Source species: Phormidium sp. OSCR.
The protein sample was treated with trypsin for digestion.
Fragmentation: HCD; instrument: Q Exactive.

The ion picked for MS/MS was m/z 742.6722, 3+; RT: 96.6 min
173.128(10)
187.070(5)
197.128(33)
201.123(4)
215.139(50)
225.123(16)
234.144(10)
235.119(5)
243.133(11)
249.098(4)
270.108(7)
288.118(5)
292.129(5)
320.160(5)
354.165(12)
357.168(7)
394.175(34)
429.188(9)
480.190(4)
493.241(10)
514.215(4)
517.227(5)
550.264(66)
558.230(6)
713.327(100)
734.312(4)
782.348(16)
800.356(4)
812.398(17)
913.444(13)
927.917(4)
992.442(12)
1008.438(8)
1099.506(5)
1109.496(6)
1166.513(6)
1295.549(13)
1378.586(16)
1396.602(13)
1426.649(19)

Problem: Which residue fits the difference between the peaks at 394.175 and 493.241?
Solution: The spacing of 99.066 matches valine (V), whose residue mass is 99.068.

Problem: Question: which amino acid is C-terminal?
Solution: Lysine, K.

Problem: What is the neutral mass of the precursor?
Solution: 2224.995 Da, from (m/z − 1.00728) × 3.

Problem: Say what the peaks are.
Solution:
| m/z | ion |
|---|---|
| 234.144 | y2 |
| 394.175 | y3 |
| 493.241 | y4 |
| 550.264 | y5 |
| 713.327 | y6 |
| 357.168 | y6^2 |
| 812.398 | y7 |
| 913.444 | y8 |
| 1099.506 | y10 |
| 1426.649 | y13 |
| 927.917 | y16^2 |
| 992.442 | y17^2 |
| 243.133 | b2 |
| 800.356 | b6 |
| 225.123 | b2-H2O |
| 354.165 | b3-H2O |
| 517.227 | b4-H2O |
| 1008.438 | b8-H2O |
| 1109.496 | b9-H2O |
| 1166.513 | b10-H2O |
| 1295.549 | b11-H2O |
| 1396.602 | b12-H2O |
| 215.139 | a2 |
| 173.128 | int(TV-CO) |
| 187.070 | int(GE) |
| 201.123 | int(TV) |
| 235.119 | int(HP) |
| 270.108 | int(ETG-H2O) |
| 288.118 | int(ETG) |
| 292.129 | int(YQ) |
| 320.160 | int(VYG) |
| 429.188 | int(YQH) |
| 480.190 | int(YGVC[Carbamidomethyl]) |
| 514.215 | int(PETGE) |
| 558.230 | int(EYQH) |

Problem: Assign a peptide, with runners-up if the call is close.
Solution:
1. ELEYQHPETGETVYGVC[Carbamidomethyl]SK: near certain